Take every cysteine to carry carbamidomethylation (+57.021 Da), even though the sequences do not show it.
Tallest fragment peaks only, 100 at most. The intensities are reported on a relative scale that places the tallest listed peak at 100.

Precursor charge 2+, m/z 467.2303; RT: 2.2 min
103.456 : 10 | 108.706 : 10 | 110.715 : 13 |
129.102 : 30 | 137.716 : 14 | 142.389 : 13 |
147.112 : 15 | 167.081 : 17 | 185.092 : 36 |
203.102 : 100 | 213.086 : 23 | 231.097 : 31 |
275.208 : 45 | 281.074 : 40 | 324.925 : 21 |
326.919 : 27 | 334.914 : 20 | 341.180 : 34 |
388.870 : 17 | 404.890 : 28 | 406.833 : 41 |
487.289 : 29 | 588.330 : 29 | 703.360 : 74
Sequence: TEDTPDKK [near certain, 99%]
Mods: none
Elemental formula: C38H64N10O17
Calculated monoisotopic mass: 932.4451 Da
Bonds covered: 5 of 7
Peak labels: {"129.102": "y1-H2O", "147.112": "y1", "203.102": "a2", "213.086": "b2-H2O", "231.097": "b2", "275.208": "y2", "341.180": "internal-PDK", "487.289": "y4", "588.330": "y5", "703.360": "y6"}

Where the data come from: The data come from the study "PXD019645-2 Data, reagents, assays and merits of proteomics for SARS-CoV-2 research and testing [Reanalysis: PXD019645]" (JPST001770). The peptides result from digestion with trypsin. Instrument for these spectra: Orbitrap Fusion Lumos.